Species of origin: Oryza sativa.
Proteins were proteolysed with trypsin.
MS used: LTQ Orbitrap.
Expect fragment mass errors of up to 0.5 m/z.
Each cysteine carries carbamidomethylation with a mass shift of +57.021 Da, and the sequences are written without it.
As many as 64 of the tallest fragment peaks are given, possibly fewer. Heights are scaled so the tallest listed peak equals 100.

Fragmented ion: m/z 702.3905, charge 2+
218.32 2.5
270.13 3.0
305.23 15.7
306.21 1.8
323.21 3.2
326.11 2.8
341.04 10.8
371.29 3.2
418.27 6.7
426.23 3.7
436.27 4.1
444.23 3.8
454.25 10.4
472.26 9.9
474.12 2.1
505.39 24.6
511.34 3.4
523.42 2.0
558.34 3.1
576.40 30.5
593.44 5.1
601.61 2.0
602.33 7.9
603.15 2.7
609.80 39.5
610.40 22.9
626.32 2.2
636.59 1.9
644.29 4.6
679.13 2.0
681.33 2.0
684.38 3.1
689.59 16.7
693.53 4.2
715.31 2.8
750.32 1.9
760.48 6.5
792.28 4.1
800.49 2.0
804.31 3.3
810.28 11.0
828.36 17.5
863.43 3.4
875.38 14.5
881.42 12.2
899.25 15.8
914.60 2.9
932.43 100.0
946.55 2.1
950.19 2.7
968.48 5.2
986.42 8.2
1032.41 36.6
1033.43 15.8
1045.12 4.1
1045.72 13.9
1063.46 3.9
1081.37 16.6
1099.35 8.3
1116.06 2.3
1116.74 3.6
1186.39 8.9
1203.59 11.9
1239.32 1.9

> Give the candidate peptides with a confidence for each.
1) SLSALGDALASLSAK: 0.99

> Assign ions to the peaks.
270.13: b3-H2O
305.23: y3
341.04: b4-H2O
418.27: y4
444.23: a5
454.25: b5-H2O
472.26: b5
505.39: y5
511.34: b6-H2O
523.42: y11 2+
558.34: y6-H2O
576.40: y6
602.33: y13 2+
626.32: b7-H2O
644.29: b7
689.59: y7
693.53: precursor-H2O 2+
715.31: b8
760.48: y8
810.28: b9-H2O
828.36: b9
875.38: y9
881.42: b10-H2O
899.25: b10
932.43: y10
968.48: b11-H2O
986.42: b11
1045.72: y11
1081.37: b12-H2O
1099.35: b12
1116.74: y12
1186.39: b13
1203.59: y13

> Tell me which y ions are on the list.
y3, y4, y5, y6, y7, y8, y9, y10, y11, y12 and y13.

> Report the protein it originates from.
Kinesin-like protein KIN-14L (KIN14L, B9FS74), residues 388 to 402.

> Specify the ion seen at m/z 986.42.
The ion b11 accounts for m/z 986.42: the first 11 residues (SLSALGDALAS), charge 1+.

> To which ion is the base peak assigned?
m/z 932.43 is y10: the last 10 residues (GDALASLSAK), charge 1+.